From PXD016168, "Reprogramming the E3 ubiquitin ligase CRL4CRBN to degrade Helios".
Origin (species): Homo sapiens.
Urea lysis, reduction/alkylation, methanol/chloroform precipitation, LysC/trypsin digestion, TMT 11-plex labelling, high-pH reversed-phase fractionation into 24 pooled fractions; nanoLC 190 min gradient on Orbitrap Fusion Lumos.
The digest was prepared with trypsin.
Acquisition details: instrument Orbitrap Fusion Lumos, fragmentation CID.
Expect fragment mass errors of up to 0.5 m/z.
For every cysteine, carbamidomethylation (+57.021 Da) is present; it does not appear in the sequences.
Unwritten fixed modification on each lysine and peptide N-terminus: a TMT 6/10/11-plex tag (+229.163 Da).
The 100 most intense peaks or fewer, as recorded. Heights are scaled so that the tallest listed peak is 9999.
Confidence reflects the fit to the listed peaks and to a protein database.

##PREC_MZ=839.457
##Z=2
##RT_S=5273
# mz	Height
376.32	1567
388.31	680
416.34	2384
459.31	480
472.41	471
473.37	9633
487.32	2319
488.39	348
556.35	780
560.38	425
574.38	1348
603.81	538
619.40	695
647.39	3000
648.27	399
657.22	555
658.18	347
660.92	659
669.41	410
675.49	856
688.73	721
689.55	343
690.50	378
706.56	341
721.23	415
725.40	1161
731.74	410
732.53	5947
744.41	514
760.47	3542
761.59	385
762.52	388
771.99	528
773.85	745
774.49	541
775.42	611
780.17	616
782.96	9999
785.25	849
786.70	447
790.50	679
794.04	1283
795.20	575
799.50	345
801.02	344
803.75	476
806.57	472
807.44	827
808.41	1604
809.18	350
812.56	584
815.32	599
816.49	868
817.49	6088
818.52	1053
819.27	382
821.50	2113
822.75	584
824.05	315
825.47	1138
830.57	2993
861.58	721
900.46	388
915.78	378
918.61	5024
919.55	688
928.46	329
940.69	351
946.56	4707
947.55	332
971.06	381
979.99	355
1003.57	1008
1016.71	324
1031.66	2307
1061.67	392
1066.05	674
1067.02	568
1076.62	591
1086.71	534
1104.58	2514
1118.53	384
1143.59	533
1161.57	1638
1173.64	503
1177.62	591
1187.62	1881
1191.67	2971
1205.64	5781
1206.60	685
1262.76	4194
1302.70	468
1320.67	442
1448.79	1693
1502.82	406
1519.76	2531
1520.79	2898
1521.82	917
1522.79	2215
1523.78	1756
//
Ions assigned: 376.32 is y1 +K; 473.37 is y2 +P; 574.38 is y3 +T; 675.49 is y4 +T; 732.53 is y5 +G; 861.58 is y6 +E; 918.61 is y7 +G; 1031.66 is y8 +L; 1191.67 is y9 +C; 1262.76 is y10 +A; 416.34 is b1 +W; 487.32 is b2 +A; 647.39 is b3 +C; 760.47 is b4 +L; 817.49 is b5 +G; 946.56 is b6 +E; 1003.57 is b7 +G; 1104.58 is b8 +T; 1205.64 is b9 +T; 1302.70 is b10 +P; 556.35 is y3-H2O; 1173.64 is y9-H2O; 799.50 is b5-H2O; 928.46 is b6-H2O; 1187.62 is b9-H2O; 388.31 is a1; 459.31 is a2; 619.40 is a3; 1076.62 is a8; 1177.62 is a9; 830.57 is p-H2O++; 488.39 is b2 13C; 648.27 is b3 13C; 761.59 is b4 13C; 818.52 is b5 13C; 919.55 is y7 13C; 947.55 is b6 13C; 1206.60 is b9 13C
Sequences that fit:
* WACLGEGTTPK (confident)
Modified residues: only the fixed ones
Formula: C69[13C]8H122N16[15N]2O21S
Monoisotopic mass: 1676.8962 Da
Protein: Mitogen-activated protein kinase-binding protein 1 (MAPKBP1, O60336)
Precursor neutral mass: 1676.899 Da
Stretches of unproven order: none